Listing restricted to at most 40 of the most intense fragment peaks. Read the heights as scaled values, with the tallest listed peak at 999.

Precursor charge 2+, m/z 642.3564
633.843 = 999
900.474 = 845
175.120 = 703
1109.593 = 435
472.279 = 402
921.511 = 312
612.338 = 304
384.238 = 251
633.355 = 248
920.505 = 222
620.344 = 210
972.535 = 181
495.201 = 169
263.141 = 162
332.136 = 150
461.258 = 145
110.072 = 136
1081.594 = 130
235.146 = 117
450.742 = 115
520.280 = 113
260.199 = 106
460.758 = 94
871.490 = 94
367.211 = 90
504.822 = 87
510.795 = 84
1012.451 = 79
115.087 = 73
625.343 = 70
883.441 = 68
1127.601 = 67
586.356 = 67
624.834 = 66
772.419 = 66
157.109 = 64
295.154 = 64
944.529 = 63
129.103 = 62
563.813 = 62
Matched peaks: 175.12 -> y1 | 900.47 -> y7 | 450.74 -> y7++ | 384.24 -> b4 | 772.42 -> b7 | 871.49 -> b8 | 972.54 -> b9 | 1109.59 -> b10 | 157.11 -> y1-H2O | 295.15 -> y2-NH3 | 883.44 -> y7-NH3 | 520.28 -> y8-NH3++ | 367.21 -> b4-NH3 | 1081.59 -> a10 | 633.36 -> p-H2O++ | 633.84 -> p-NH3++ | 110.07 -> imm H
Putative peptide: GGLRPYQVTHR
Probability correct: 99%
Close rivals: n/a
Mods: none
Molecular formula: C56H90N20O15
Monoisotopic mass: 1282.6895 Da
Intensity explained: 59%
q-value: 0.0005
Observed mass: 1282.698 Da
Cleavage: one end was not made by the enzyme
Order not shown by the fragments: G1-R4, P5-Q7

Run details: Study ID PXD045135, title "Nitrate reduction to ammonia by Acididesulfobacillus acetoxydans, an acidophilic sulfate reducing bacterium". Organism(s): Acididesulfobacillus acetoxydans. Recorded for this sample: strain: DSM 29876; material: cells; medium: anoxic basal medium with glycerol and yeast extract; time: mid-exponential phase; treatment: nitrate as electron acceptor (20 mM nitrate). Proteins were cut into peptides with trypsin. These are HCD spectra acquired on Orbitrap Exploris 480.